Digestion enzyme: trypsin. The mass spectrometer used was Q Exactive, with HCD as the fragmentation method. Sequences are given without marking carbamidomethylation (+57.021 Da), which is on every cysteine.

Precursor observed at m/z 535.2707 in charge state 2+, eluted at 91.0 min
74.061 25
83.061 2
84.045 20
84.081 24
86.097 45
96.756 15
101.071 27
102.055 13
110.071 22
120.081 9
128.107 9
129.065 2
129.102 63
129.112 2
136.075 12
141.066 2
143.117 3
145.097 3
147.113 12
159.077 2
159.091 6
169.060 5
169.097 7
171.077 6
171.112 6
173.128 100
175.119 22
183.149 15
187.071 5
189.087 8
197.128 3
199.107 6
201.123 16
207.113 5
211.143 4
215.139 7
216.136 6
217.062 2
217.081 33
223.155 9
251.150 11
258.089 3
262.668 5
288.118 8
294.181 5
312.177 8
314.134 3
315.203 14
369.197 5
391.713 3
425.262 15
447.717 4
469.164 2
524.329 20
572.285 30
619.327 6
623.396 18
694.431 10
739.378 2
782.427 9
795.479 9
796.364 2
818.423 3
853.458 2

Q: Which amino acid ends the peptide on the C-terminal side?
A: K (lysine).

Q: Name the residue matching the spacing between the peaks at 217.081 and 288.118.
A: The gap amounts to 71.037; the matching residue is alanine (A) at residue mass 71.037.

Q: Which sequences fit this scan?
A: TDAPIPCPAK - confident, 99%

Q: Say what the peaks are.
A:
y1-H2O 129.102
imm L/I 86.097
b2 217.081
y5 572.285
a1 74.061
imm K-NH3 84.081
y2-NH3 201.123
y3 315.203
y1 147.113
y7 782.427
a2 189.087
b3 288.118
y7++ 391.713
y8 853.458

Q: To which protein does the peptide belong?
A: TNFR-Cys domain-containing protein (TRIADDRAFT_51343, B3RIJ8, Trichoplax adhaerens), residues 422 to 431.

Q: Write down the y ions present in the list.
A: y1, y3, y5, y7 and y8.

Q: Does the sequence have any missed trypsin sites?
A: Count: 0.

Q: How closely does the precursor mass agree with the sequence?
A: Theory gives m/z 535.2710; the error is then -0.5 ppm.